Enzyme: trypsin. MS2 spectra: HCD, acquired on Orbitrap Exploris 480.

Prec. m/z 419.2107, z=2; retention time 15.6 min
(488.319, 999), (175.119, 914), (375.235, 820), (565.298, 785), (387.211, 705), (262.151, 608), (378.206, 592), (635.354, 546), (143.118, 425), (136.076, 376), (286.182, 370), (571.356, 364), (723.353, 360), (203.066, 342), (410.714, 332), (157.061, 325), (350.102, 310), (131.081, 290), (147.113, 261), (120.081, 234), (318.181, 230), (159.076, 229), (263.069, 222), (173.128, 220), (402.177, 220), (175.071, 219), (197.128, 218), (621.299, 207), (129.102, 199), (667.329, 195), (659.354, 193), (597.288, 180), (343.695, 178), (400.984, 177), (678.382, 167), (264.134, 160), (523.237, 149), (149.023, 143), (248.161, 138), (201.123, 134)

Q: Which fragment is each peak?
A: {"175.119": "y1", "262.151": "y2", "375.235": "y3", "488.319": "y4", "635.354": "y5", "318.181": "y5++", "203.066": "b2", "350.102": "b3", "571.356": "y5-CH4SO", "286.182": "y5-CH4SO++", "175.071": "a2", "387.211": "prec-CH4SO++"}

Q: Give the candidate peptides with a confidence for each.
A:
* SDM(ox)LLSR, probability 0.99

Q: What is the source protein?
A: Protein NipSnap homolog 2 (NIPSNAP2, O75323), residues 158 to 164.

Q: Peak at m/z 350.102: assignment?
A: m/z 350.102 is b3: the first 3 residues (SDM), charge 1+.

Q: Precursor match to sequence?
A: The theoretical m/z is 419.2104, which gives an error of +0.8 ppm.

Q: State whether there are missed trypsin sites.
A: No missed cleavages.